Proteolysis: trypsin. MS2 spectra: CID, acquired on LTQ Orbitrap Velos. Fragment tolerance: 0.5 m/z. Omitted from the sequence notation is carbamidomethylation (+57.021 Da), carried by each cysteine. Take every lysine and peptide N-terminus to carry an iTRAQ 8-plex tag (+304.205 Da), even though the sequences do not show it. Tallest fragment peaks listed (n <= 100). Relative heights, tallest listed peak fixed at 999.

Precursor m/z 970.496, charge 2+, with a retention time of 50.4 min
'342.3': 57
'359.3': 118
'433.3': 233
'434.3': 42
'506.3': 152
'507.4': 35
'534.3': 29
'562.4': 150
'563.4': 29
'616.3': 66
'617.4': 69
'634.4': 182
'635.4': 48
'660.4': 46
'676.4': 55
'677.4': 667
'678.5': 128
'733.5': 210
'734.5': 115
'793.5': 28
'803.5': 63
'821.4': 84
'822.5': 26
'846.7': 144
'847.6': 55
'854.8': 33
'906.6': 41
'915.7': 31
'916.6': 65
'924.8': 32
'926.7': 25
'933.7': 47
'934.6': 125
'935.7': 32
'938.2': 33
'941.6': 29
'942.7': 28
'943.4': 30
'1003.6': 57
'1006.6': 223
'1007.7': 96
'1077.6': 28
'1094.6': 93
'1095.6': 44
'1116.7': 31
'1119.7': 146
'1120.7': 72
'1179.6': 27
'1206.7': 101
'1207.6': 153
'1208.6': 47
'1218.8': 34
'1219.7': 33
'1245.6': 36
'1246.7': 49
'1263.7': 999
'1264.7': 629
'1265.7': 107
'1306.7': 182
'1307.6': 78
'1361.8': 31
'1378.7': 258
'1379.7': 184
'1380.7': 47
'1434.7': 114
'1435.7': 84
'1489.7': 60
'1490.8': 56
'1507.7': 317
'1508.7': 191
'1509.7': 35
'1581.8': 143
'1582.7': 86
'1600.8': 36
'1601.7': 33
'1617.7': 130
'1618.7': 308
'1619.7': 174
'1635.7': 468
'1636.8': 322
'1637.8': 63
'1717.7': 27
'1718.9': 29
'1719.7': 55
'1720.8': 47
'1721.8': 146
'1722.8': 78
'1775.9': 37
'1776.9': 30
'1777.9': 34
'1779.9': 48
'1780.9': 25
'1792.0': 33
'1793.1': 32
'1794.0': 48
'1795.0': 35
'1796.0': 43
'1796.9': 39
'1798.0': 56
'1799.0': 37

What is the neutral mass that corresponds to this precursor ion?
The calculation (m/z − 1.00728) × 2 returns 1938.977 Da.

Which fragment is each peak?
342.3: y3-NH3; 359.3: y3; 433.3: b1; 434.3: b1 M+1; 506.3: y4; 507.4: y4 M+1; 534.3: a2; 562.4: b2; 563.4: b2 M+1; 616.3: y5-H2O; 617.4: y5-NH3; 634.4: y5; 635.4: y5 M+1; 660.4: b3-NH3; 677.4: b3; 678.5: b3 M+1; 733.5: y6; 793.5: a5; 803.5: b5-H2O; 821.4: b5; 822.5: b5 M+1; 846.7: y7; 847.6: y7 M+1; 906.6: a6; 916.6: b6-H2O; 934.6: b6; 935.7: b6 M+1; 1006.6: y8; 1007.7: y8 M+1; 1077.6: b7-NH3; 1094.6: b7; 1095.6: b7 M+1; 1119.7: y9; 1120.7: y9 M+1; 1206.7: y10; 1207.6: b8; 1208.6: b8 M+1; 1246.7: y11-NH3; 1263.7: y11; 1264.7: y11 M+1; 1306.7: b9; 1307.6: b9 M+1; 1361.8: y12-NH3; 1378.7: y12; 1379.7: y12 M+1; 1434.7: b10; 1435.7: b10 M+1; 1489.7: y13-H2O; 1507.7: y13; 1508.7: y13 M+1; 1581.8: b11; 1582.7: b11 M+1

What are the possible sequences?
#1 QEDGSLCLVQFPSR | 99%